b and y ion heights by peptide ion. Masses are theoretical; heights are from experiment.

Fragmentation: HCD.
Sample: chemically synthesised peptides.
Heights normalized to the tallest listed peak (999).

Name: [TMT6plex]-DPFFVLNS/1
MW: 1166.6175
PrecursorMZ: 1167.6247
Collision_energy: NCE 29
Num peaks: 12
220.093 20 y2+
333.177 20 y3+
345.197 999 b1+
432.245 10 y4+
442.250 80 b2+
579.314 10 y5+
589.318 360 b3+
736.387 879 b4+
823.435 130 y7+
835.455 869 b5+
948.539 430 b6+
1062.582 220 b7+

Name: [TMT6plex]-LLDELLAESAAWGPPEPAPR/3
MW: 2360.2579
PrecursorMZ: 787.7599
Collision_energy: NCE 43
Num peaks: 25
175.119 60 y1+
272.172 150 y2+
333.682 30 y6++
343.209 10 y3+
343.254 100 b1+
382.208 100 y7++
440.262 569 y4+
456.338 70 b2+
569.304 30 y5+
571.365 270 b3+
666.357 140 y6+
700.408 689 b4+
763.410 340 y7+
813.492 999 b5+
820.431 420 y8+
926.576 390 b6+
997.613 150 b7+
1006.510 140 y9+
1077.548 80 y10+
1126.656 50 b8+
1148.585 20 y11+
1213.688 40 b9+
1235.617 30 y12+
1355.762 20 b11+
1435.696 10 y14+

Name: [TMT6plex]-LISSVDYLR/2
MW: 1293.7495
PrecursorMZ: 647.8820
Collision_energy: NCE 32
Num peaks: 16
175.119 400 y1+
288.203 30 y2+
343.254 320 b1+
451.266 839 y3+
456.338 200 b2+
543.370 70 b3+
566.293 30 y4+
630.402 110 b4+
665.362 20 y5+
729.471 80 b5+
752.394 50 y6+
839.426 230 y7+
844.498 999 b6+
952.510 320 y8+
1007.561 270 b7+
1120.645 130 b8+

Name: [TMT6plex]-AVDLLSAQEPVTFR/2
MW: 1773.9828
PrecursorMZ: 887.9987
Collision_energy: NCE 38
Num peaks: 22
175.119 400 y1+
301.207 819 b1+
322.187 100 y2+
400.276 290 b2+
423.235 80 y3+
515.303 999 b3+
522.303 10 y4+
619.356 470 y5+
628.387 300 b4+
741.471 190 b5+
748.399 30 y6+
828.503 110 b6+
876.457 30 y7+
899.540 60 b7+
947.495 60 y8+
1027.599 70 b8+
1034.526 140 y9+
1147.611 90 y10+
1156.641 100 b9+
1260.695 170 y11+
1375.722 60 y12+
1474.790 30 y13+

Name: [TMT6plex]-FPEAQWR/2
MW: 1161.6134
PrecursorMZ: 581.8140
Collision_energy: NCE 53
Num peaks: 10
175.119 769 y1+
361.198 140 y2+
377.239 999 b1+
474.291 80 b2+
489.257 40 y3+
560.294 180 y4+
603.334 470 b3+
674.371 70 b4+
689.337 30 y5+
786.389 80 y6+

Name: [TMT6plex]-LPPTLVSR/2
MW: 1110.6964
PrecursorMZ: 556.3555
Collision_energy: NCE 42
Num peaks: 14
175.119 340 y1+
262.151 70 y2+
336.706 70 y6++
343.254 799 b1+
361.219 50 y3+
385.232 110 y7++
440.307 50 b2+
474.303 70 y4+
575.351 80 y5+
638.407 160 b4+
672.404 220 y6+
751.492 170 b5+
769.457 999 y7+
850.560 20 b6+

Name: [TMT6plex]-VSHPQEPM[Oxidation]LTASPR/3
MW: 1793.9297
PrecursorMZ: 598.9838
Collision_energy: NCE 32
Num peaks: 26
175.119 30 y1+
272.172 40 y2+
277.168 60 b3++
325.695 30 b4++
329.239 70 b1+
359.204 50 y3+
389.724 380 b5++
396.208 10 y7++
416.271 210 b2+
430.241 80 y4+
444.734 240 y8++
454.245 480 b6++
502.772 40 b7++
531.289 160 y5+
553.330 999 b3+
573.285 20 y10++
576.289 50 b8++
621.811 240 y11++
632.831 20 b9++
644.373 140 y6+
778.441 50 b5+
791.408 40 y7+
888.461 320 y8+
907.484 130 b6+
1017.503 100 y9+
1145.562 20 y10+

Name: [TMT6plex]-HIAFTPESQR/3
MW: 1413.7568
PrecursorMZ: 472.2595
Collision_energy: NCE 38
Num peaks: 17
175.119 130 y1+
184.118 40 b1++
240.660 170 b2++
276.179 180 b3++
303.178 20 y2+
308.656 170 y5++
349.713 10 b4++
367.229 999 b1+
390.210 250 y3+
480.313 340 b2+
519.252 200 y4+
551.350 470 b3+
616.305 569 y5+
698.419 70 b4+
717.353 50 y6+
864.421 50 y7+
935.458 10 y8+

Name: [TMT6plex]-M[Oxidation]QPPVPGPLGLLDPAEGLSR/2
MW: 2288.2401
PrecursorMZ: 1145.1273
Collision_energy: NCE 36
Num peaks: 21
175.119 20 y1+
377.206 60 b1+
432.257 70 y4+
505.264 90 b2+
602.317 20 b3+
669.375 20 y13++
729.389 999 y7+
746.412 40 y15++
798.438 80 b5+
844.416 20 y8+
892.999 140 y18++
957.500 20 y9+
1070.584 20 y10+
1127.605 30 y11+
1337.742 20 y13+
1394.764 20 y14+
1491.817 240 y15+
1560.866 20 b13+
1590.885 10 y16+
1687.938 30 y17+
1784.990 80 y18+

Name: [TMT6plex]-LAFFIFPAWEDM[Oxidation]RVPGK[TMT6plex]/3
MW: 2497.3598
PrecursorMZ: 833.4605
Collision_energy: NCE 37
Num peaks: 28
265.679 98 y3++
343.254 608 b1+
376.276 130 y1+
393.263 109 y5++
414.291 608 b2+
433.297 98 y2+
466.781 217 y6++
524.295 43 y7++
530.350 999 y3+
561.360 640 b3+
629.418 239 y4+
708.428 901 b4+
765.900 54 y11++
785.519 33 y5+
821.512 771 b5+
839.435 33 y12++
895.977 22 y13++
932.555 22 y6+
968.581 521 b6+
1047.582 33 y7+
1065.633 11 b7+
1078.564 11 y16++
1136.671 119 b8+
1322.750 22 b9+
1451.792 22 b10+
1530.794 33 y11+
1566.819 65 b11+
1938.015 11 y14+

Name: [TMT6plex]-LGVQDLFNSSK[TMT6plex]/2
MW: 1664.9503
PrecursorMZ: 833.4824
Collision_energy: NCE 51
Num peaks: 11
343.254 639 b1+
376.276 180 y1+
400.276 999 b2+
463.308 120 y2+
499.344 280 b3+
550.340 90 y3+
627.403 130 b4+
664.383 50 y4+
742.430 539 b5+
811.451 20 y5+
855.514 30 b6+

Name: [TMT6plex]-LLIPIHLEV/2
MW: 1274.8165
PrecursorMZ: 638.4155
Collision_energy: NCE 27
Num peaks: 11
343.254 20 b1+
360.213 40 y3+
456.338 20 b2+
458.813 999 b6++
497.272 120 y4+
515.355 589 b7++
569.422 150 b3+
579.876 839 b8++
707.409 50 y6+
779.559 260 b5+
916.618 40 b6+

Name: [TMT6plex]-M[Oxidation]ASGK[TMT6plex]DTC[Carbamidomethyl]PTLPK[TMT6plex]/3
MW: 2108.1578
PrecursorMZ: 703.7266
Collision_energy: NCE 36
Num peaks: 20
237.168 10 y2++
376.276 120 y1+
377.206 40 b1+
392.760 20 y5++
472.775 10 y6++
473.328 999 y2+
532.794 120 b6++
583.318 40 b7++
586.413 120 y3+
663.333 110 b8++
687.460 50 y4+
762.384 80 b10++
784.513 310 y5+
787.952 130 y10++
818.926 40 b11++
831.468 80 y11++
866.987 180 y12++
944.544 599 y6+
1045.591 150 y7+
1160.618 30 y8+

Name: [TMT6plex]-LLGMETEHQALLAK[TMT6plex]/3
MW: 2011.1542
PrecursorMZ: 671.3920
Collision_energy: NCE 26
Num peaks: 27
343.254 50 b1+
376.276 300 y1+
436.792 30 y6++
447.313 689 y2+
456.338 40 b2+
505.321 200 y7++
513.360 10 b3+
560.397 649 y3+
569.843 10 y8++
570.800 400 b8++
620.367 50 y9++
634.829 949 b9++
644.400 30 b4+
670.348 999 b10++
673.481 440 y4+
726.890 679 b11++
744.518 569 y5+
773.443 70 b5+
778.919 20 y12++
783.432 270 b12++
818.950 100 b13++
835.461 20 y13++
872.577 180 y6+
874.491 30 b6+
1003.533 230 b7+
1009.636 20 y7+
1140.592 60 b8+